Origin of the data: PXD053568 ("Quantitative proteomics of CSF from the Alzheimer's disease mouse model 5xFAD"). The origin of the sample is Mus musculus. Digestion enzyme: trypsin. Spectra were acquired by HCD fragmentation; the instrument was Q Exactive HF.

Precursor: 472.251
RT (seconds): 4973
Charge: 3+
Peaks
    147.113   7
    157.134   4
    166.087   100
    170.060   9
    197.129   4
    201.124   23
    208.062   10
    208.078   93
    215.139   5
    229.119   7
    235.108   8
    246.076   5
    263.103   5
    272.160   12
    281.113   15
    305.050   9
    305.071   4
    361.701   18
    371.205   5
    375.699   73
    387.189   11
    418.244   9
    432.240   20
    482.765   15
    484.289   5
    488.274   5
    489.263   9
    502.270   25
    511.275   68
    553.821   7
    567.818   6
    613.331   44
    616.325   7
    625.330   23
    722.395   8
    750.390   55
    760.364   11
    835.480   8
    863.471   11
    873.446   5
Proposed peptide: VRDIEHLTGLDF
Probability correct: 99%
PTMs: none | Chemical formula: C63H99N17O20 | Monoisotopic mass: 1413.7252 Da | Protein: Autotaxin (Enpp2, Q9R1E6) | Position in protein: 826-837 | Order not shown by the fragments: V1-D3
Peak assignments:
166.087: y1
197.129: internal LT-H2O
201.124: internal DI-CO
215.139: internal LT
229.119: internal DI
263.103: y2-H2O
272.160: internal LTG
281.113: y2
371.205: b3
375.699: b6++
387.189: internal TGLD
432.240: b7++
482.765: b8++
484.289: b4
502.270: b9-H2O++
511.275: b9++
567.818: b10++
613.331: b5
616.325: b11-H2O++
625.330: b11++
722.395: a6
750.390: b6
835.480: a7
863.471: b7